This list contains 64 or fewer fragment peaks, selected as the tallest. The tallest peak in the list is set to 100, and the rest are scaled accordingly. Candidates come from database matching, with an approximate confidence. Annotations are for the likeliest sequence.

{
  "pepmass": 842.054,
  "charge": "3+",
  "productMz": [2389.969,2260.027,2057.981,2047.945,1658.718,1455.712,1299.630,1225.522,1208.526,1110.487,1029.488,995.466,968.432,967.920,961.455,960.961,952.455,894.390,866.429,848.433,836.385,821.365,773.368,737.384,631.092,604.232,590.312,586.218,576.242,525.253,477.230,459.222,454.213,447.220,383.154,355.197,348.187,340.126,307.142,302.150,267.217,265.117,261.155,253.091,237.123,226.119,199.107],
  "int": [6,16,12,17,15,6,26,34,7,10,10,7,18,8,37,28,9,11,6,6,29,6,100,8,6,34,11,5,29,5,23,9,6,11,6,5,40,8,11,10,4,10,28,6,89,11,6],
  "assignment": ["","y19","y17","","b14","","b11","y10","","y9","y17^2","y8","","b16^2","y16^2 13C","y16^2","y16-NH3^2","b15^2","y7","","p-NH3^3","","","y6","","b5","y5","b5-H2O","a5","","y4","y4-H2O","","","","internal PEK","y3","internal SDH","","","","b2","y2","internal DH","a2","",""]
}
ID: TYSDHPEKVNKDDEEFIESNK [99%]
Modifications: none; Calculated monoisotopic mass: 2523.1401 Da; Share of listed intensity explained: 70%; Cleavages seen: 12 of 20; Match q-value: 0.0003; From protein: Ceruloplasmin (CP, P00450); Protein positions: 937-957; Observed mass: 2523.140 Da

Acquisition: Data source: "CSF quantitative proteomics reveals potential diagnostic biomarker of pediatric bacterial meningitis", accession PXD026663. The sample originates from Homo sapiens. CSF 50 ul, RapigestSF denaturation, DTT reduction, IAM alkylation, overnight trypsin digestion, desalting; nanoLC (EASY-nLC 1000) Q Exactive Plus, 120 min gradient, DDA HCD. Experimental condition: material: cerebrospinal fluid. The peptides come from proteins digested with trypsin. These are deconvoluted peaks, so an ion of higher charge, the precursor included, can appear at its 1+ m/z.